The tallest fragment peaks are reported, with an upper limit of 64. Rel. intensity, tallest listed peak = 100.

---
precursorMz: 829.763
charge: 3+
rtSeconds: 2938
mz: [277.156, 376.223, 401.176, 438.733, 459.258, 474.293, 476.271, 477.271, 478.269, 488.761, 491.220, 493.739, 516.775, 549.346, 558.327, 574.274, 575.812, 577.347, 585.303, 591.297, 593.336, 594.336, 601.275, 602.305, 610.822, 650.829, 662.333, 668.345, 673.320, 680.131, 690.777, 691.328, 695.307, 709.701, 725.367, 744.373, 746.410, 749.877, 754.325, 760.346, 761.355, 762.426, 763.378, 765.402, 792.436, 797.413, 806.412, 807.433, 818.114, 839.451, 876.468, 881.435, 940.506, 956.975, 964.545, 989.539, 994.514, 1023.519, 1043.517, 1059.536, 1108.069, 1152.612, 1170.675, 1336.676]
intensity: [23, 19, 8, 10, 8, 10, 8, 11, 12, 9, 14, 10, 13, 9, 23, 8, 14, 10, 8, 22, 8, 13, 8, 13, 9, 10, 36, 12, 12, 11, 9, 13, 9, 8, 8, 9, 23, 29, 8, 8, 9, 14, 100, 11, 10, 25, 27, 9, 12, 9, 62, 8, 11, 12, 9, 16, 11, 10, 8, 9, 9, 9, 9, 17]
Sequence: YIVTVSTGATGVADYLLTADDITK
Assignment confidence: 90%
Elemental formula: C111H179N25O39
Bonds covered: 10 of 23
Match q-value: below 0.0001
Order not shown by the fragments: Y1-I2, V5-D14, D21-K24
Fragment assignments:
m/z 763.38: y7
m/z 876.47: y8
m/z 662.33: y6
m/z 558.33: b5-H2O
m/z 746.41: b7-H2O
m/z 277.16: b2
m/z 591.30: y5
m/z 376.22: b3
m/z 989.54: y9
m/z 477.27: b4
m/z 438.73: y8^2
m/z 1152.61: y10
m/z 459.26: b4-H2O
m/z 476.27: y4
m/z 574.27: y5-NH3

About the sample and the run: This sample is of Flavobacterium sp. F52 origin. The sample: strain: DSM2064 (UW101); material: whole cells; medium: minimal A medium with xyloglucan. Peptides were produced with trypsin as the protease. What were the spectra measured on? Orbitrap Fusion.